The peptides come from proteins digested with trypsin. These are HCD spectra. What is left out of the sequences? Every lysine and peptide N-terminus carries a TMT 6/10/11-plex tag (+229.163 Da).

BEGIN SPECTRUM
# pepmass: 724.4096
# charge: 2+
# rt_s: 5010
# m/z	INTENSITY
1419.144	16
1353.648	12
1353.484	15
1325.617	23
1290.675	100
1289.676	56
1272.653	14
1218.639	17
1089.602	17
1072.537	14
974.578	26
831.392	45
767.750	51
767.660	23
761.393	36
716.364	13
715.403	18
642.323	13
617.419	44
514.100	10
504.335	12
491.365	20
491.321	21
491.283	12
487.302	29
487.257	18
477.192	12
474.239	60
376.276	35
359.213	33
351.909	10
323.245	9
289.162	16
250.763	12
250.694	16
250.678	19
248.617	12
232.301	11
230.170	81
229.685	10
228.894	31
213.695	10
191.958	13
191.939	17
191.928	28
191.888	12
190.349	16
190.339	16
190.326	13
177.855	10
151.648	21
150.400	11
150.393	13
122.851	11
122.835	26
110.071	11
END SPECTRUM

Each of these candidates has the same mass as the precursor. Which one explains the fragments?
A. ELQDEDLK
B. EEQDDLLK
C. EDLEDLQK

Answer: C
Tally of matched b and y ions: 4 for A, 4 for B and 10 for C.

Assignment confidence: 99%
Explained peaks:
  230.170 tag ion
  359.213 b1
  376.276 y1
  474.239 b2
  504.335 y2
  617.419 y3
  715.403 precursor-H2O++
  716.364 b4
  831.392 b5
  974.578 y6
  1072.537 b7
  1089.602 y7